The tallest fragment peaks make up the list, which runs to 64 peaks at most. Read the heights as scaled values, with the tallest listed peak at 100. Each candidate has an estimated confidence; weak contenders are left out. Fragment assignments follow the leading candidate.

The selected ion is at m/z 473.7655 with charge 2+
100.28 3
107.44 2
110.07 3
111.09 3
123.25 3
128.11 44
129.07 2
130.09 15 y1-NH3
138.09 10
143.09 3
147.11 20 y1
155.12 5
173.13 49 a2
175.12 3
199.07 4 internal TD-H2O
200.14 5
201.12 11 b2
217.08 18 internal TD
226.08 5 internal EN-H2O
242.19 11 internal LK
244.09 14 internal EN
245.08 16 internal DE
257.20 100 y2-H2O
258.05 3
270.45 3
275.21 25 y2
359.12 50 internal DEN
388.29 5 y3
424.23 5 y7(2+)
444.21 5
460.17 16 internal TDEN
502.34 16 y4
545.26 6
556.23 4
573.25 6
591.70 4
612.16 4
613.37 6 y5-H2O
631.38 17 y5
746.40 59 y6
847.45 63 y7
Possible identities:
1. VTDENLKK (confidence 99%)
Mods: none; Precursor error: +3.5 ppm; Cleavages seen: 7 of 7; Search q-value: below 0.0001; Neutral mass: 945.516 Da

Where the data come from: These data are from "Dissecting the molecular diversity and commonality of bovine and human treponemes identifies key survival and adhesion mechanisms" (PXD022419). Sample conditions: material: cell pellet. Digestion of the proteins employed trypsin. Recorded on Q Exactive.